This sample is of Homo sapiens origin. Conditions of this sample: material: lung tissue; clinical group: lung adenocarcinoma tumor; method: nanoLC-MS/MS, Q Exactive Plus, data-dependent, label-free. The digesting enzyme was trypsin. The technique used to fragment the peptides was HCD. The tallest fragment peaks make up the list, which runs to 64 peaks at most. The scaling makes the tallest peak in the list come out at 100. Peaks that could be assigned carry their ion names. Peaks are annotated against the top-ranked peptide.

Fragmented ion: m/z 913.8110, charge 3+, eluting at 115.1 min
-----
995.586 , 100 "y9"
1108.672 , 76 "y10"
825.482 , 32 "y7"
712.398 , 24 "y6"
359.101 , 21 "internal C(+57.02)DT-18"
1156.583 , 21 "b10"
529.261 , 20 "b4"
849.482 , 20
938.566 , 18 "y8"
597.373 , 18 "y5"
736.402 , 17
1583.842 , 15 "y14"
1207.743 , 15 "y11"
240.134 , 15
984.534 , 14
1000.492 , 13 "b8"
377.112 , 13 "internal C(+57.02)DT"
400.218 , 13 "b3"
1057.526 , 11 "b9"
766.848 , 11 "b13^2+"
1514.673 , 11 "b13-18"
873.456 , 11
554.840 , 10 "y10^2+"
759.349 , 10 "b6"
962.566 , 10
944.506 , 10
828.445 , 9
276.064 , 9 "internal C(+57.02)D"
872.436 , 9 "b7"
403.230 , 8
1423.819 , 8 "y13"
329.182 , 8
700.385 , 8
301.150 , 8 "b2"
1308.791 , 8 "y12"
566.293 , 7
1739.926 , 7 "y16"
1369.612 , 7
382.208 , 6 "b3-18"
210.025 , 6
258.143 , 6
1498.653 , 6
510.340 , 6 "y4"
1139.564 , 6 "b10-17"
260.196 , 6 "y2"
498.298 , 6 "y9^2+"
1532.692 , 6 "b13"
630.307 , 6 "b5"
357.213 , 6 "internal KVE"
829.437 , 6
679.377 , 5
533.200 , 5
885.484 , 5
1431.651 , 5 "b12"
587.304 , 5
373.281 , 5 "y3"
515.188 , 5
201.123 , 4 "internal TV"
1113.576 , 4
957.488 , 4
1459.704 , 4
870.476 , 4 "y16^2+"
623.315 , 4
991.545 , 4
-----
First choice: (+43.01)-EKVETELQGVC(+57.02)DTVLGLLDSHLIK, very high, 99%
Elemental formula: C118H199N31O41S | Calculated mass: 2738.4160 Da | Source protein: 14-3-3 protein sigma (SFN, P31947) | Protein's organism: Homo sapiens | Neutral mass: 2738.411 Da | Residues the ladder does not order: E1-K2, I23-K24